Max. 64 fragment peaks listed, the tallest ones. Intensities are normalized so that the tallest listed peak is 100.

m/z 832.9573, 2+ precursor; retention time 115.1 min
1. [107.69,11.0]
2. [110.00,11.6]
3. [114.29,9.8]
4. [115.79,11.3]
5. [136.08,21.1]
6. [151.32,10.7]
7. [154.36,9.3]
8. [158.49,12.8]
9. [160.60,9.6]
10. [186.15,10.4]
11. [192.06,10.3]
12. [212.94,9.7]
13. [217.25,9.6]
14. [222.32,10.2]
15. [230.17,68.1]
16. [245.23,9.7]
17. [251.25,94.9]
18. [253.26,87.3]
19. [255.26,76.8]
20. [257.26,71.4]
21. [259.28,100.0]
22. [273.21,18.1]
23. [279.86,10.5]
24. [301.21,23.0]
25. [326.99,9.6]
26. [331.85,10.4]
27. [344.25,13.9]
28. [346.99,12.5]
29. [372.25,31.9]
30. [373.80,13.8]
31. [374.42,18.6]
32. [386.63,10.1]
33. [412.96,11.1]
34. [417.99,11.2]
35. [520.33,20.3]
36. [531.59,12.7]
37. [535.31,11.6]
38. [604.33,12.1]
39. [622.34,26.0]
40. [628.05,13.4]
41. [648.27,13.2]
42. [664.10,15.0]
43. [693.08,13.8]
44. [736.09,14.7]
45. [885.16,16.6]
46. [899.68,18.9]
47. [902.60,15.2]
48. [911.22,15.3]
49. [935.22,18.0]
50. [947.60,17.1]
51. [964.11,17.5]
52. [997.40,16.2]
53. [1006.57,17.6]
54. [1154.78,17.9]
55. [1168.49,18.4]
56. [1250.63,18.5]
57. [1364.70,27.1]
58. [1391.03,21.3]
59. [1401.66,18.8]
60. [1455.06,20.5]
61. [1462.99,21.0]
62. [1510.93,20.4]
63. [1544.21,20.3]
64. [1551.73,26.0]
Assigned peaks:
- y3+ +SGK(+229.16), 520.33
- y10+, 1364.70
- b1+ +(+229.16)-A, 301.21
- b2+ +A, 372.25
- b3+ +Y, 535.31
- b4+ +S, 622.34
- b4-H2O+, 604.33
- a1+, 273.21
- a2+, 344.25
- immonium Y, 136.08
- whole tag, 230.17
Candidate peptides:
  (+229.16)-AAYSFYNVSGK(+229.16) (0.90)
Mods: a TMT 6/10/11-plex tag on the N-terminus and a TMT 6/10/11-plex tag on K11 | Intensity explained: 20% | Protein: glycylpeptide N-tetradecanoyltransferase (MGAL_10B023988, A0A8B6H4W7) | Residues: 1518-1528 | Taxon: Mytilus galloprovincialis | Precursor neutral mass: 1663.900 Da

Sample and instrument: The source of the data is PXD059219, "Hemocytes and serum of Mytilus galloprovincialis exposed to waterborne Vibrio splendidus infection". Organism of origin: Mytilus galloprovincialis. Recorded for this sample: run type: fraction series; material: hemocytes; tmt mix: 5 control and 5 Vibrio splendidus infected pools; fraction: high pH fraction 7. The peptides result from digestion with trypsin. The instrument used was LTQ Orbitrap Elite.